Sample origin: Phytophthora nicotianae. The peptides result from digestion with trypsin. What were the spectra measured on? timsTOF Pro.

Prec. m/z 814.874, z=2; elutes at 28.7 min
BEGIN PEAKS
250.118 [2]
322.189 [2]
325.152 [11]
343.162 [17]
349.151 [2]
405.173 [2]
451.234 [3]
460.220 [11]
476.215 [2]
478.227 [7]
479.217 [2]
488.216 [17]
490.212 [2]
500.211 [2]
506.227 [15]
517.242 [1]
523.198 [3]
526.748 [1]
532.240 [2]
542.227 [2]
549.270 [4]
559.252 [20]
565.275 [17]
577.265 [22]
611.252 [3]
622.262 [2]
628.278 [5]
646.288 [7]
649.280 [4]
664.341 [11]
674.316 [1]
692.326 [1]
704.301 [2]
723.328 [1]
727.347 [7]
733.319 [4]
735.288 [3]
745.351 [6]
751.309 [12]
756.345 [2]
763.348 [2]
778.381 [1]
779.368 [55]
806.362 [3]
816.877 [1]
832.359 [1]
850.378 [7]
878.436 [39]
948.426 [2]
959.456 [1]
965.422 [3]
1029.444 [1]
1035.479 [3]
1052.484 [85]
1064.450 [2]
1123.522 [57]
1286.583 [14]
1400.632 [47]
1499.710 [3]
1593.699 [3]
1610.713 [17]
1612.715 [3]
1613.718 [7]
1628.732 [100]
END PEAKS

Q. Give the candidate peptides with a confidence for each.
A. EVNYAC(+71.04)VDVNEFR
How sure: 90%

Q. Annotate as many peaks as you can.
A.
322.189 y2
325.152 b3-H2O
343.162 b3
349.151 internal NYA
451.234 y3
488.216 b4-H2O
506.227 b4
523.198 internal NYAC(+71.04)
526.748 y8²⁺
549.270 a5
559.252 b5-H2O
565.275 y4
577.265 b5
664.341 y5
751.309 b6
779.368 y6
806.362 p-NH3²⁺
832.359 b7-H2O
850.378 b7
878.436 y7
1052.484 y8
1123.522 y9
1286.583 y10
1400.632 y11
1499.710 y12
1628.732 p